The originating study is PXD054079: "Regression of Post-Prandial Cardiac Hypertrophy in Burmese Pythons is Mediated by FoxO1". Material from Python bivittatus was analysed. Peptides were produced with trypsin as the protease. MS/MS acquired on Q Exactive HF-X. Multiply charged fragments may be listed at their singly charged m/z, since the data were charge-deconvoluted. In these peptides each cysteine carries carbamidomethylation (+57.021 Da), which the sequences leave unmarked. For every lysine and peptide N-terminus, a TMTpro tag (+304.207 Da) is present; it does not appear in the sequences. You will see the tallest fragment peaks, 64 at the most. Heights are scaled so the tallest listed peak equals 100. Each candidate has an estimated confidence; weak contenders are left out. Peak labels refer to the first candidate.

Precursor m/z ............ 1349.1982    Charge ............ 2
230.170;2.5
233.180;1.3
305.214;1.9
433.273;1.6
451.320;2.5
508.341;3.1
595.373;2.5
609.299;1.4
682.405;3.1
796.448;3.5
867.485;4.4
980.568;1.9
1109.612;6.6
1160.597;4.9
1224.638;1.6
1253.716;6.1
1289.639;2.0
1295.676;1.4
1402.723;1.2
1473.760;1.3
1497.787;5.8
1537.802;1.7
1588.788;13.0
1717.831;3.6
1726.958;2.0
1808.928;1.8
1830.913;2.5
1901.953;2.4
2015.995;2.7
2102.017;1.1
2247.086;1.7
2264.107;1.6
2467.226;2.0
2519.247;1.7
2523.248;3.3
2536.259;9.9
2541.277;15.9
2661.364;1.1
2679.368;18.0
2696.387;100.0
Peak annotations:
| m/z | ion |
|---|---|
| 451.32 | y1 +K |
| 508.34 | y2 +G |
| 595.37 | y3 +S |
| 682.41 | y4 +S |
| 796.45 | y5 +N |
| 867.49 | y6 +A |
| 980.57 | y7 +I |
| 1109.61 | y8 +E |
| 1224.64 | y9 +D |
| 1295.68 | y10 +A |
| 1537.80 | y12 +EL |
| 1808.93 | y14 +RD |
| 433.27 | b1 +Q |
| 1160.60 | b7 |
| 1289.64 | b8 +E |
| 1402.72 | b9 +L |
| 1473.76 | b10 +A |
| 1588.79 | b11 +D |
| 1717.83 | b12 +E |
| 1830.91 | b13 +I |
| 1901.95 | b14 +A |
| 2016.00 | b15 +N |
| 2247.09 | b18 +SSG |
| 305.21 | whole tag |
Assignment: QAQQERDELADEIANSSGK
Probability: 99%
Other possibilities: none found
Elemental formula: C99[13C]14H187N29[15N]4O42; Calculated mass: 2696.3862 Da; Error: -1.6 ppm; Share of listed intensity explained: 30%; Bonds covered: 14 of 18; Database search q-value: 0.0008; Organism: Python bivittatus; Neutral mass: 2696.382 Da; Residues the ladder does not order: A2-E5, R6-D7